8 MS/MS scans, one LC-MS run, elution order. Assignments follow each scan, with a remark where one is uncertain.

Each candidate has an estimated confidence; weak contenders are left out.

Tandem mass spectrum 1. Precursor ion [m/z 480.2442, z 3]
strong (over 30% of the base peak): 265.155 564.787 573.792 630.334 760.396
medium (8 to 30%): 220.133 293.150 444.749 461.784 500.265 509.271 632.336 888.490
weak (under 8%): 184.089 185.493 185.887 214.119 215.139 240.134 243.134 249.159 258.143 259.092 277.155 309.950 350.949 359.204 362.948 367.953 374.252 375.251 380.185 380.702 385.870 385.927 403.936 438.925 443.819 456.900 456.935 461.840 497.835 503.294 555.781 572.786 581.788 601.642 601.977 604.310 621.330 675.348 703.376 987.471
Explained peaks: none
Rank 1: unassigned

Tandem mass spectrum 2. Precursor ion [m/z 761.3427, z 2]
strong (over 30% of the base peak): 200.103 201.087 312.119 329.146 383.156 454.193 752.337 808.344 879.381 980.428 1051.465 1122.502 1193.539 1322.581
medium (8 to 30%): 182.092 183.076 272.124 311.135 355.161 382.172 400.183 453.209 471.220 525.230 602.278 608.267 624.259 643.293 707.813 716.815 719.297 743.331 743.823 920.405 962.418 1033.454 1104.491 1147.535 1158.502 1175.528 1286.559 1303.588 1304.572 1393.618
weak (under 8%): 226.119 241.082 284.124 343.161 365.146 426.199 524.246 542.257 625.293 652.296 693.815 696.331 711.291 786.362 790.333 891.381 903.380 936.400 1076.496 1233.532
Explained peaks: none
Rank 1: unidentified

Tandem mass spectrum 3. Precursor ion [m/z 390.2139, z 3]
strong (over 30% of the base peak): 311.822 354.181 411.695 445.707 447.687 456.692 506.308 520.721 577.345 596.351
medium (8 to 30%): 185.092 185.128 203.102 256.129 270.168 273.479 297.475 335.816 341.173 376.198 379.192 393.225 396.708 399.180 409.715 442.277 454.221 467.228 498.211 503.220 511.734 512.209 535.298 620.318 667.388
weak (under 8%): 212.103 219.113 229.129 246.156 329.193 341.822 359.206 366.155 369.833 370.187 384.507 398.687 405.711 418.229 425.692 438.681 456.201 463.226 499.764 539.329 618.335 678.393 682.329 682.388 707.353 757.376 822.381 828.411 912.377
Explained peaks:
620.318: y5
757.376: y6
379.192: y6++
828.411: y7
499.764: y9++
370.187: y6-H2O++
618.335: b7-H2O
Rank 1: AVGLAHSMNLR - moderate

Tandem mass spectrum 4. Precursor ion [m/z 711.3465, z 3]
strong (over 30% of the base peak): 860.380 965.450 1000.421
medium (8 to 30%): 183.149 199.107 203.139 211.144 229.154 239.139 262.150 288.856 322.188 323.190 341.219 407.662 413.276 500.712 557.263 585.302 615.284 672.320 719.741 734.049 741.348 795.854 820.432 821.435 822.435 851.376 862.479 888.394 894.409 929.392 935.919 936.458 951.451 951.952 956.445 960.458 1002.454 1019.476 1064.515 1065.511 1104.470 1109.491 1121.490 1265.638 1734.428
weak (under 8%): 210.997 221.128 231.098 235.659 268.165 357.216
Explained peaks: none
Rank 1: unidentified

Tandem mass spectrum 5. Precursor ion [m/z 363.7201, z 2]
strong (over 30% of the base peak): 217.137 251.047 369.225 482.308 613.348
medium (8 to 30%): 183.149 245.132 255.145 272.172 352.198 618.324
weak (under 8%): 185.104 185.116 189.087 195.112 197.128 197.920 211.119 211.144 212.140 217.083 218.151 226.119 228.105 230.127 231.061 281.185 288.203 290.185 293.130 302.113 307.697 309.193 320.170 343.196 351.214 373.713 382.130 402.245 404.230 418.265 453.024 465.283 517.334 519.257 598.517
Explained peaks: none
Rank 1: no reliable match

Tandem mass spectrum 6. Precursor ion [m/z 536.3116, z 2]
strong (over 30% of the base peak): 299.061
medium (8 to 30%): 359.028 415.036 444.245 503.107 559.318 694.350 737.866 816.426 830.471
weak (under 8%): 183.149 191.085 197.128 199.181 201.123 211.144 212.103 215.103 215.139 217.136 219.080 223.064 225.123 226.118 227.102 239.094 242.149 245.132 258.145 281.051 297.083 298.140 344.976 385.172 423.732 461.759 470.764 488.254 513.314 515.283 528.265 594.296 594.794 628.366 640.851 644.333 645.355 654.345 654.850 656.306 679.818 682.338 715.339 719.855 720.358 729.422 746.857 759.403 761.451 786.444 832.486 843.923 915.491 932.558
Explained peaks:
559.318: y5
729.422: y7
830.471: y8
242.149: b2
470.764: y9-H2O++
225.123: b2-NH3
Rank 1: IQTGIGDVIR - low
Another precursor seems to contribute: GVVGMLAPEAK [z=2] - y4 444.245, y5 515.283, y6 628.366, y7 759.403, y8 816.426, y9 915.491

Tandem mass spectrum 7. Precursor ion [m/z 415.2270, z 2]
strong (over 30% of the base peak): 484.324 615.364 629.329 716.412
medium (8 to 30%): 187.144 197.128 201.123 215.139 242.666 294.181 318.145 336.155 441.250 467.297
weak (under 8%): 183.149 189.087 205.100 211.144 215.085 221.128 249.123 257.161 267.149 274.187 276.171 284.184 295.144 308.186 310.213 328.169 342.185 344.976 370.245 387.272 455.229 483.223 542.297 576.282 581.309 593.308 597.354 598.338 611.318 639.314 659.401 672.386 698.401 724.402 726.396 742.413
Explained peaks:
294.181: y2
441.250: y3
542.297: y4
629.329: y5
742.413: y6
201.123: b2
276.171: y2-H2O
611.318: y5-H2O
724.402: y6-H2O
318.145: int STF-H2O
336.155: int STF
483.223: int STFF
Rank 1: SLSTFFK - high
Another precursor seems to contribute: LTMPLVR [z=2] - b2 215.139, y2 274.187, y3 387.272, y4 484.324, y5 615.364, y6 716.412

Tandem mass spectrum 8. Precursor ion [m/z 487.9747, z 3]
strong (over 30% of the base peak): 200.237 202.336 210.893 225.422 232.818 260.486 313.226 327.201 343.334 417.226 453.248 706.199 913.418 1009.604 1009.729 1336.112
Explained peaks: none
Rank 1: unassigned

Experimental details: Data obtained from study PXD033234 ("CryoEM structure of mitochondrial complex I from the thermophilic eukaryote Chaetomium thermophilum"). Origin (species): Thermochaetoides thermophila. The sample: material: purified mitochondrial complex I. Digestion protease: trypsin. Spectra from Orbitrap Fusion Lumos, fragmentation method HCD.